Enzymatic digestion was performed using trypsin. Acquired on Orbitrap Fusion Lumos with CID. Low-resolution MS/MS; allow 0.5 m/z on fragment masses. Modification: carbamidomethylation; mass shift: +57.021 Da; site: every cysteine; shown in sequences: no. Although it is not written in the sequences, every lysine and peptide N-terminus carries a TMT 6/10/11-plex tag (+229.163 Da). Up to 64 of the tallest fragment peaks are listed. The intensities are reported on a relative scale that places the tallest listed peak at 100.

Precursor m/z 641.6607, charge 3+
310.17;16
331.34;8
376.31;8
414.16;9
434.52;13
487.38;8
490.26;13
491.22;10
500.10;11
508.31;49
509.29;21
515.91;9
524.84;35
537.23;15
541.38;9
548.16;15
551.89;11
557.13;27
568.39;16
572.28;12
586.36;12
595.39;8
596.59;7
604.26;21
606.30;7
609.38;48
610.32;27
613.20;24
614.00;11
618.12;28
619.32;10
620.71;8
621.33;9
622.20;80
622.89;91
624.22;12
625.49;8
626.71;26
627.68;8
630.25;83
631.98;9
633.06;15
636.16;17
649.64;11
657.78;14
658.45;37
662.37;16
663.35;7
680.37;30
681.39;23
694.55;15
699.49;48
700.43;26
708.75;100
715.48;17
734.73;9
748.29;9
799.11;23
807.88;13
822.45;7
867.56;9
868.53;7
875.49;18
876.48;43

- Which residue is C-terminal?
  H, histidine.

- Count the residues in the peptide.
  It contains 17 residues.

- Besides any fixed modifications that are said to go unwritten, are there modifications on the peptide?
  No modification to report.

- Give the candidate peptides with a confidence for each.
  TPIGTPAMNMATPTPGH 0.99

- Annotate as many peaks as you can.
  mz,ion
310.17,y3
331.34,b1
490.26,y5-H2O
500.10,b8^2
508.31,y5
509.29,y5+i
541.38,b3
557.13,b9^2
609.38,y6
622.20,b10^2
662.37,y7-H2O
680.37,y7
699.49,b5
700.43,b5+i
708.75,b12^2
867.56,b7